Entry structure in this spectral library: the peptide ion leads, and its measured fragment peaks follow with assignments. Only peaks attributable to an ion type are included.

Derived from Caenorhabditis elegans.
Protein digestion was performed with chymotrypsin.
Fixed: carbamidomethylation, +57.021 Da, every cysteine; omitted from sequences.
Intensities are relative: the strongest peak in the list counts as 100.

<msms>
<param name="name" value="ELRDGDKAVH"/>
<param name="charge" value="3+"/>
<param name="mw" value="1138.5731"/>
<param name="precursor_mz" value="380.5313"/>
<mz_values>110.071 112.086 156.077 215.140 237.135 255.146 299.208 326.183 372.190 399.236 437.252 444.185 454.278 514.264 553.275 569.306 626.328 668.302 796.398 867.434</mz_values>
<intensity_values>31 3 100 9 4 19 2 22 3 6 10 5 8 7 12 3 5 17 2 8</intensity_values>
<assignment>"immonium H" "immonium R-NH3" "y1" "a2" "y2-H2O" "y2" "internal KAV" "y3" "internal GDKA" "b3" "y4-NH3" "internal RDGD" "y4" "b4" "b5-H2O" "y5" "y6" "b6-H2O" "b7-H2O" "b8-H2O"</assignment>
</msms>
Estimated confidence: 99%